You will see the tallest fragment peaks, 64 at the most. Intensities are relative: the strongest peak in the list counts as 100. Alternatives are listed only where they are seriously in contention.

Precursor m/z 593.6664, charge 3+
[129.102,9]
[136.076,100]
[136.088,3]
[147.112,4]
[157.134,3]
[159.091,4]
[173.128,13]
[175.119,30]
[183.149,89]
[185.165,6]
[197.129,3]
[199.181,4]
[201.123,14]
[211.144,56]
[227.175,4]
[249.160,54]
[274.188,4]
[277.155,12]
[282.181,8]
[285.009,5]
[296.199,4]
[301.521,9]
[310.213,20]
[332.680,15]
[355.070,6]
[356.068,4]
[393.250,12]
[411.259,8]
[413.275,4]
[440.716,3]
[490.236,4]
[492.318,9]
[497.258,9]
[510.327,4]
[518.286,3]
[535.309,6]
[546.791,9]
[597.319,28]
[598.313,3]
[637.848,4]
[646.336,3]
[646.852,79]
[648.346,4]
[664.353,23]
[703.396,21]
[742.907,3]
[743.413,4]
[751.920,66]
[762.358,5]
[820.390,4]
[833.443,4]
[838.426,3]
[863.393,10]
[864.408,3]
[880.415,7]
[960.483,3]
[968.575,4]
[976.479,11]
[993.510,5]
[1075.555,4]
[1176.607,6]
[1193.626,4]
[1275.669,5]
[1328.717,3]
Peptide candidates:
  IYPIVTVITDEGFRR: 0.99
Mass error: +2.6 ppm | Source protein: Proteasome subunit beta (prcB, A0ABY6I5F2) | Protein's organism: Streptomyces peucetius | Neutral mass: 1777.977 Da | Order not shown by the fragments: T9-D10, G12-R14
Annotated peaks: {"immonium Y": 136.076, "internal VT-28": 173.128, "y1": 175.119, "internal PI-28": 183.149, "internal VT": 201.123, "internal PI": 211.144, "a2": 249.160, "b2": 277.155, "internal PIV": 310.213, "y5^2+": 332.680, "internal PIVT": 411.259, "internal IVTV": 413.275, "y7^2+": 440.716, "y8^2+": 497.258, "internal PIVTV": 510.327, "y4-17": 518.286, "y4": 535.309, "y9^2+": 546.791, "y10^2+": 597.319, "y11-18^2+": 637.848, "y5-18": 646.336, "y11^2+": 646.852, "y5": 664.353, "y12^2+": 703.396, "y13-18^2+": 742.907, "y13-17^2+": 743.413, "y13^2+": 751.920, "y6-17": 762.358, "y14^2+": 833.443, "y7-17": 863.393, "y8-17": 976.479, "y8": 993.510, "y9-17": 1075.555, "y10-17": 1176.607, "y10": 1193.626, "y11-17": 1275.669}

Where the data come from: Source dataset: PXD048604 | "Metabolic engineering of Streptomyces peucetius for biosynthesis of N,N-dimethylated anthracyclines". This sample is of Streptomyces peucetius subsp. caesius origin. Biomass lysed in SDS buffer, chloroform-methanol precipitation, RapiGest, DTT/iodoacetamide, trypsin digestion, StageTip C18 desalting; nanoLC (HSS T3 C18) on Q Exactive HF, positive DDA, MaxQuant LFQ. Protease used: trypsin. Fragment spectra were generated by HCD and measured on Q Exactive HF.